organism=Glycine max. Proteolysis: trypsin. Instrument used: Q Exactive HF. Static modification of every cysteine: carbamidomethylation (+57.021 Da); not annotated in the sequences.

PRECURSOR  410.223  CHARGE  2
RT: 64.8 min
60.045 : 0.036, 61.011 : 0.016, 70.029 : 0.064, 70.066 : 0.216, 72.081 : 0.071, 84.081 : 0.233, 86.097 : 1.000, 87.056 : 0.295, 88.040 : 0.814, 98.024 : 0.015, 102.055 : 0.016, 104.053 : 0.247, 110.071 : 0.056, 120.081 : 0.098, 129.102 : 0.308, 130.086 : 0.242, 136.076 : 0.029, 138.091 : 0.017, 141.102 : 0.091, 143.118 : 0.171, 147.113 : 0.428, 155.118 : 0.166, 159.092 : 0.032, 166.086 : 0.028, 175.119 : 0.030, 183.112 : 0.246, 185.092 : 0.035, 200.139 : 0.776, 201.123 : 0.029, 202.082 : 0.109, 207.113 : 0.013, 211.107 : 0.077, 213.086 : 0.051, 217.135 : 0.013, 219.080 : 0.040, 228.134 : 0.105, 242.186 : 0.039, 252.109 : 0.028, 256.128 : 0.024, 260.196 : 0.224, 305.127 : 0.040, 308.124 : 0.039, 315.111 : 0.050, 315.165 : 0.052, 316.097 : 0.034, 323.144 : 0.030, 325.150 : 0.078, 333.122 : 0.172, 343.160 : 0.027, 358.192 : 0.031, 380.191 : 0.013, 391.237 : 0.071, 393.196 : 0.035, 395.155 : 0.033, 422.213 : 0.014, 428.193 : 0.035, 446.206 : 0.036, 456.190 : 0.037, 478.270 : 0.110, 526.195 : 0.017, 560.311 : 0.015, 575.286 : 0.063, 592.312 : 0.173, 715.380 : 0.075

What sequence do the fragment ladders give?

Precursor m/z = 410.223, charge = 2+, neutral mass = 818.431 Da.

y ions, from the C-terminus, starting at water plus a proton (19.018):
y1 147.113: +128.095 = K
y2 260.196: +113.083 = L/I
y3 391.237: +131.041 = M
y4 478.270: +87.033 = S
y5 592.312: +114.042 = N
Step from the final y ion to the whole peptide (MH+): 227.13 = perhaps A + R, or L/I + N, or Q + V (order unknown)

These singly charged ions give only part of the sequence: {227.13}NSMLK. Leu and Ile weigh the same, so both are written L.

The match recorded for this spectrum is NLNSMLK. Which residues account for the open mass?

- NL: calculated 227.127, observed 227.13
Its calculated mass is 818.432 Da, and the precursor gives 818.431.

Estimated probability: 0.99
Marked peaks:
| m/z | ion |
|---|---|
| 147.113 | y1 |
| 260.196 | y2 |
| 391.237 | y3 |
| 478.270 | y4 |
| 592.312 | y5 |
| 228.134 | b2 |
| 129.102 | y1-H2O |
| 130.086 | y1-NH3 |
| 242.186 | y2-H2O |
| 575.286 | y5-NH3 |
| 211.107 | b2-NH3 |
| 325.150 | b3-NH3 |
| 87.056 | a1 |
| 200.139 | a2 |
| 202.082 | int NS |
| 219.080 | int SM |
| 315.111 | int NSM-H2O |
| 315.165 | int LNS |
| 333.122 | int NSM |
| 446.206 | int LNSM |
| 60.045 | immonium S |
| 84.081 | immonium K-NH3 |
| 86.097 | immonium L/I |
| 104.053 | immonium M |